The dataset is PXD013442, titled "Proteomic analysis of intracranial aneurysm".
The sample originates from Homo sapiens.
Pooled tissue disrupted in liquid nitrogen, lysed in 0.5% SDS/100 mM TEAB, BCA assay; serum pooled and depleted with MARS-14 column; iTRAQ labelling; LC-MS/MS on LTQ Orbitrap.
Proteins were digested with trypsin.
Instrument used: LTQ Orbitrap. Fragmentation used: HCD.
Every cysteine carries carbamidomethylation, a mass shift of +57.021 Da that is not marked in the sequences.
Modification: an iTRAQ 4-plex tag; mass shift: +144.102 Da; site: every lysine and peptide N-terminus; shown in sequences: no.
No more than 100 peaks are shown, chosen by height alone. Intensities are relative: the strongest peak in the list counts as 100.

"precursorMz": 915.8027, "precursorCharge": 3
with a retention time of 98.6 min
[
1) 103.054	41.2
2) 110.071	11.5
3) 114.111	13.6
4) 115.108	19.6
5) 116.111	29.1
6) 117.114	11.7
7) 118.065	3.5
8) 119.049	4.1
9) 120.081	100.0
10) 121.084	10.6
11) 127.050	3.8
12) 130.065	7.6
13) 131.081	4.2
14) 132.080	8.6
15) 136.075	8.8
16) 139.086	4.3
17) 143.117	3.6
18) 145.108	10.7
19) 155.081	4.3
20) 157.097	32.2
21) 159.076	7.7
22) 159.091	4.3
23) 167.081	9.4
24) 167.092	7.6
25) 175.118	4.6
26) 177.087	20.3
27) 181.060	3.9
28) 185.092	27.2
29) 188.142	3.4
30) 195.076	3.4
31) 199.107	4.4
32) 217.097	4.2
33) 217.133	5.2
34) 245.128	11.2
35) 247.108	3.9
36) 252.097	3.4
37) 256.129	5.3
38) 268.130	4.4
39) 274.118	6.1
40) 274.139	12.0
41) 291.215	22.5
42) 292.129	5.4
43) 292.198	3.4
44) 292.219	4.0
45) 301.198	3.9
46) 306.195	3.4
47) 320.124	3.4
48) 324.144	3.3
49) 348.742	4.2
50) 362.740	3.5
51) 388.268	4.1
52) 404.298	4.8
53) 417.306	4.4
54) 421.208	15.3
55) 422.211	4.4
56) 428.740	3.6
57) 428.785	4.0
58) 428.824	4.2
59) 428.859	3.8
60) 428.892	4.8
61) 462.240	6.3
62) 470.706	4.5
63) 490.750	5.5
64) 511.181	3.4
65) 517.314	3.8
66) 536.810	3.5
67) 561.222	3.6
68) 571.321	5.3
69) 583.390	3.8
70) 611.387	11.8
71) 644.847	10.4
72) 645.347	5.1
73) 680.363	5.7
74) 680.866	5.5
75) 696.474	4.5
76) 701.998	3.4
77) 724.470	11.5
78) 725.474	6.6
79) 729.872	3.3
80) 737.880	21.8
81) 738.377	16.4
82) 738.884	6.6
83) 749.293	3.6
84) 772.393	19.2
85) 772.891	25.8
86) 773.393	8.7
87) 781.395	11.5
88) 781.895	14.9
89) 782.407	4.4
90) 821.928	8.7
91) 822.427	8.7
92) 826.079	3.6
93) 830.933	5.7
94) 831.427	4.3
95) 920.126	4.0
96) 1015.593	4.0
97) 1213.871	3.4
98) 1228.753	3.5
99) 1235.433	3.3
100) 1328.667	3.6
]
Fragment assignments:
ion	m/z
y2+ +SA	177.087
y3+ +P	274.139
y4+ +F	421.208
b1+ +K	417.306
b3+ +GH	611.387
b3++	306.195
b4+ +I	724.470
b4++	362.740
b6+ +YQ	1015.593
b7++ +G	536.810
b9++ +SE	644.847
b10++ +A	680.363
b11++ +D	737.880
b12++ +S	781.395
b13++ +V	830.933
y2-H2O+	159.076
y3-H2O+	256.129
b8-H2O++	571.321
b12-H2O++	772.393
b13-H2O++	821.928
a3+	583.390
a4+	696.474
internal PS-CO	157.097
internal PS-H2O	167.081
internal PS	185.092
internal FP-CO	217.133
internal FP	245.128
internal YQ	292.129
immonium H	110.071
immonium F	120.081
immonium Y	136.075
intact tag	145.108
tag reporter	114.111
tag reporter	115.108
tag reporter	116.111
tag reporter	117.114
immonium F 13C	121.084
y4+ 13C	422.211
b9++ 13C	645.347
b10++ 13C	680.866
b4+ 13C	725.474
b11++ 13C	738.377
b11++ 13C2	738.884
b12-H2O++ 13C	772.891
b12-H2O++ 13C2	773.393
b12++ 13C	781.895
b13-H2O++ 13C	822.427
b13++ 13C	831.427
Best hit: KGHIYQGSEADSVFSGFLIFPSA, confident, 99%
Elemental formula: C122[13C]6H189N29[15N]2O36; Monoisotopic mass: 2744.4054 Da; Share of listed intensity explained: 69%; Bond coverage: 13 of 22; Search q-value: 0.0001; Taxon: Homo sapiens; Precursor neutral mass: 2744.386 Da; Stretches of unproven order: G2-H3, Y5-Q6, S8-E9, F14-I19, S22-A23